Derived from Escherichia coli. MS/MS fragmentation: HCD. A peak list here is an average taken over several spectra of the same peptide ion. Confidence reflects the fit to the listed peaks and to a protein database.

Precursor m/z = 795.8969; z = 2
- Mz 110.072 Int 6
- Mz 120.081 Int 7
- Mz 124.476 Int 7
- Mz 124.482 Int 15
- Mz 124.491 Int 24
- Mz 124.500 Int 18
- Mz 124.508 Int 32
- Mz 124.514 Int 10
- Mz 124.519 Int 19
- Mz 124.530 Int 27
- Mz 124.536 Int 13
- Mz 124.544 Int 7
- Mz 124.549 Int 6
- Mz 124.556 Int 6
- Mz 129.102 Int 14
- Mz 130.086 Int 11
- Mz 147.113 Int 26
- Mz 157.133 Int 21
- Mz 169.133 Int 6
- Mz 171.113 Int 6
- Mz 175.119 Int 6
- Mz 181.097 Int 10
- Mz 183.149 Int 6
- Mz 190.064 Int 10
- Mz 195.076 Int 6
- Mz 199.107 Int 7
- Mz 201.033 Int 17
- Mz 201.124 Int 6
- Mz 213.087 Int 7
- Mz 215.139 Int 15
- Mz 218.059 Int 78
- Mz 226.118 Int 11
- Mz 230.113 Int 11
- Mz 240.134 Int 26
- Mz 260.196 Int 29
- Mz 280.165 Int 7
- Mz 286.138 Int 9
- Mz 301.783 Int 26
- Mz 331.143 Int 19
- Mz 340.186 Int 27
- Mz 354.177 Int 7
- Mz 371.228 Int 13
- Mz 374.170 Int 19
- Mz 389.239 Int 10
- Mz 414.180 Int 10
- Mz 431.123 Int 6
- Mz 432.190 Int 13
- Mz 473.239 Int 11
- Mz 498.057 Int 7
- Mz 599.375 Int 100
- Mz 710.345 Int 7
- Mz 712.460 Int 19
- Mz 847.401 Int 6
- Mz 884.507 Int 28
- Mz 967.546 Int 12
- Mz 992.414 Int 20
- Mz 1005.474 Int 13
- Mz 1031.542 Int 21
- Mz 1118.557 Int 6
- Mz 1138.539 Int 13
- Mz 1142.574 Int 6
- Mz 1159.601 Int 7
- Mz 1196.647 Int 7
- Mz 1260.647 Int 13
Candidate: GC(+57.02)LTQM(+15.99)GDIPLEIK (very strong, 99%)
Elemental formula: C67H115N17O23S2
Calculated mass: 1589.7793 Da
Matched intensity: 55%
Identified fragments: y1 (147.113) | y2 (260.196) | y3 (389.239) | y5 (599.375) | y6 (712.460) | y8 (884.507) | y9 (1031.542) | y10 (1159.601) | y11 (1260.647) | b2 (218.059) | b3 (331.143) | b4 (432.190) | b9 (992.414) | y1-H2O (129.102) | y1-NH3 (130.086) | y3-H2O (371.228) | y9-CH4SO (967.546) | y10-NH3 (1142.574) | y11-CH4SO (1196.647) | b4-H2O (414.180) | b11-CH4SO (1138.539) | a2 (190.064) | int. LT (215.139) | int. TQ (230.113) | int. GDI (286.138) | int. PLE (340.186)